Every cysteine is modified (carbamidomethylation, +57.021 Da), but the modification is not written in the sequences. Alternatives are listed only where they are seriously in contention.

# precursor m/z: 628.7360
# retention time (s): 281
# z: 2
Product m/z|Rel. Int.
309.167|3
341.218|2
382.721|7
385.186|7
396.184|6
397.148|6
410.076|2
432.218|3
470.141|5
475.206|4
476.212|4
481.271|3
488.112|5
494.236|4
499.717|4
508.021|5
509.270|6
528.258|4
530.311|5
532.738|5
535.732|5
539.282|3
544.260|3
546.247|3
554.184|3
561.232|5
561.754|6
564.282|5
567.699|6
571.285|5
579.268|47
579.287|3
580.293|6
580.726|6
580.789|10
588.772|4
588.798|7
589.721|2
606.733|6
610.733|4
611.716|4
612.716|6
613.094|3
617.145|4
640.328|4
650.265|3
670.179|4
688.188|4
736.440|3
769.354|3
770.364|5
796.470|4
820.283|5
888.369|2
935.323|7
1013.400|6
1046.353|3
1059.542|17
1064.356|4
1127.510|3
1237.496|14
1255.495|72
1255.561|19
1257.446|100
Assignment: DEY[Phospho]EAHQER
Certainty: 90%
Modifications: phosphorylation on Y3
Elemental formula: C48H70N15O23P
Monoisotopic mass: 1255.4507 Da
From protein: E3 ubiquitin-protein ligase RING2 (RNF2, Q99496)
Species: Homo sapiens
Neutral mass: 1255.457 Da
Marked peaks: y6 2+ at 385.186; y3 at 432.218; b3 at 488.112; b4 at 617.145; y5 at 640.328; b5-H2O at 670.179; b5 at 688.188; y6 at 769.354; b8-H2O at 1064.356

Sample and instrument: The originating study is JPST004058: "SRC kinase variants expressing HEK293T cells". Species sampled: Homo sapiens. Sample conditions: strain: HEK293T; material: cell lysate; extract: TiO2 phosphopeptide enrichment. Digest: trypsin.